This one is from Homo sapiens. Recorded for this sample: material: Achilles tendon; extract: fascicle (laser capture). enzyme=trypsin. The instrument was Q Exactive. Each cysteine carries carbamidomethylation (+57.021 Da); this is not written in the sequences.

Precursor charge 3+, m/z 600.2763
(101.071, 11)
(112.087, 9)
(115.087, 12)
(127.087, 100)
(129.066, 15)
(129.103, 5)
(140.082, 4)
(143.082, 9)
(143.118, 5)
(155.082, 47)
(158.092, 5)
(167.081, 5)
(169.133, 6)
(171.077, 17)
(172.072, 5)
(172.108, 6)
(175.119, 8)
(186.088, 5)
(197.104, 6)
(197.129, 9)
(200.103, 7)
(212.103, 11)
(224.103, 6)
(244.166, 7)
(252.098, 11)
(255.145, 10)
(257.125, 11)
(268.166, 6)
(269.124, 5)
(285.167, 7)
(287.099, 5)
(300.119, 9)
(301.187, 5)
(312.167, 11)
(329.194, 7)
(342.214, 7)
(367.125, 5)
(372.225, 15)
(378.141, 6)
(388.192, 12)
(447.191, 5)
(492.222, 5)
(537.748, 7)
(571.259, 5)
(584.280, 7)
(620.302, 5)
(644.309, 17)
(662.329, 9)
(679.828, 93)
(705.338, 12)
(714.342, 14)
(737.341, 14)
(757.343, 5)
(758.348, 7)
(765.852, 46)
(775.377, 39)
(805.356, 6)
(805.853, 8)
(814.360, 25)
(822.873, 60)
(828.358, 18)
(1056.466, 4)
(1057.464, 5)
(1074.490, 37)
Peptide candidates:
- GPNGDAGRP[Oxidation]GEP[Oxidation]GLM[Oxidation]GP[Oxidation]R (0.70)
Assignments: 101.071 AG-CO internal, 112.087 imm(R-NH3), 127.087 a2, 129.066 AG internal, 143.082 P[Oxidation]G-CO internal, 155.082 b2, 158.092 y1-NH3, 171.077 P[Oxidation]G internal, 172.072 NG internal, 175.119 y1, 212.103 PN internal, 252.098 b3-NH3, 269.124 b3, 285.167 AGR internal, 287.099 NGD internal, 300.119 P[Oxidation]GE internal, 388.192 y7^2, 492.222 y4, 537.748 y10^2, 644.309 y12^2, 662.329 y6, 679.828 y13^2, 705.338 y14-CH4SO^2, 737.341 y14^2, 757.343 y15-NH3^2, 758.348 y7-NH3, 765.852 y15^2, 775.377 y7, 814.360 y16-NH3^2, 822.873 y16^2, 1057.464 y10-NH3, 1074.490 y10